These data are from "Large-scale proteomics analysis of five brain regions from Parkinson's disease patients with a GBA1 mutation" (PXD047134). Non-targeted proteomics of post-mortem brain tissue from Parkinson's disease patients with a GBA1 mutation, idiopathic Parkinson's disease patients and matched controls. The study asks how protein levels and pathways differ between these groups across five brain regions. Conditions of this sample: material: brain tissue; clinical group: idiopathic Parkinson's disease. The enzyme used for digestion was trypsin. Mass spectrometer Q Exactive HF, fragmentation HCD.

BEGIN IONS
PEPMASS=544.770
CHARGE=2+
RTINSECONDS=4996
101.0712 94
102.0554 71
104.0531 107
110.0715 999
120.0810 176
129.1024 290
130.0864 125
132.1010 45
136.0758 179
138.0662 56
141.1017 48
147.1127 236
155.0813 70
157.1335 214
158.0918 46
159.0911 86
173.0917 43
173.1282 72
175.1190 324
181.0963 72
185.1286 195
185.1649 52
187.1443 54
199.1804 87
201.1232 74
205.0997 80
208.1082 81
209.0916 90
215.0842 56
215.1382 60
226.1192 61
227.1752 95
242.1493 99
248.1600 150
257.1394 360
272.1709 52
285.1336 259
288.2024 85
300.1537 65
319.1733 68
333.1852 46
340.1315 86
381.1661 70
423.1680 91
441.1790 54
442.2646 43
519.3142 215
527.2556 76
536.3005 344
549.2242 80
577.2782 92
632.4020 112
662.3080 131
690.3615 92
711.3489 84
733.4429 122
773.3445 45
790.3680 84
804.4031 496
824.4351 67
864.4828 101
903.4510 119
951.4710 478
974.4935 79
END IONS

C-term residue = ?
That is arginine (R).

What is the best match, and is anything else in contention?
1) HFNIC(+57.02)LER 99%

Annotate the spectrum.
110.0715 is immonium H; 804.4031 is y6; 951.4710 is y7; 257.1394 is a2; 175.1190 is y1; 285.1336 is b2; 120.0810 is immonium F; 577.2782 is y4; 690.3615 is y5; 102.0554 is immonium E; 381.1661 is b3-H2O; 158.0918 is y1-NH3
Probably mixed in: QPMTLGTITK, charge 2, m/z 545.30; its peaks: 147.1127 is y1; 226.1192 is b2; 248.1600 is y2; 519.3142 is y5; 632.4020 is y6; 733.4429 is y7; 864.4828 is y8